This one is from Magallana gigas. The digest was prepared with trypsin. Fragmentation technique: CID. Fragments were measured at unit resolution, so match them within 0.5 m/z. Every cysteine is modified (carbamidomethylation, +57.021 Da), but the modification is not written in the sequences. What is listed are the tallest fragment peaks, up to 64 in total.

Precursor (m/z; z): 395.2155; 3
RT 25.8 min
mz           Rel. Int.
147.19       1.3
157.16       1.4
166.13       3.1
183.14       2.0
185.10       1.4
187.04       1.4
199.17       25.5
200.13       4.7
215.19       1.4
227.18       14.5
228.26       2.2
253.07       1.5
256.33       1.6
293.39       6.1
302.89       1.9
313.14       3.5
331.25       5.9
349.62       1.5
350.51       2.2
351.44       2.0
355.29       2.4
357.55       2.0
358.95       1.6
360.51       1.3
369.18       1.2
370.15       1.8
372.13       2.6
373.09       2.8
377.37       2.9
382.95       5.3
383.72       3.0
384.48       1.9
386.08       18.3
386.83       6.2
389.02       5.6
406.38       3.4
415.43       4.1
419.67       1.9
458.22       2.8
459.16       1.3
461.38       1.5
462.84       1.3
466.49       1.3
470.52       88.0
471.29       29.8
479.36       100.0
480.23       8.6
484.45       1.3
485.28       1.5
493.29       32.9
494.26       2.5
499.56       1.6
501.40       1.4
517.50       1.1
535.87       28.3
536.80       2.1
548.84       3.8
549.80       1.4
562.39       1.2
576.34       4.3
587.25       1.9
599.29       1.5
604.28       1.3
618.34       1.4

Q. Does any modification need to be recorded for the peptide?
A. No modification to report.

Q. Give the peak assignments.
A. 372.13 = y3 +KPK; 406.38 = y7++; 373.09 = b3 +DEQ; 227.18 = y2-NH3 or b2-H2O; 470.52 = y8++ or b8++

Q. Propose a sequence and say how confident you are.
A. DEQPKDVKPK
Confidence in the match: very likely
Runners-up: none

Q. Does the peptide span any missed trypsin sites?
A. The chain stayed uncut after K5, which makes 1.

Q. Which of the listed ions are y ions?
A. y3 and y7.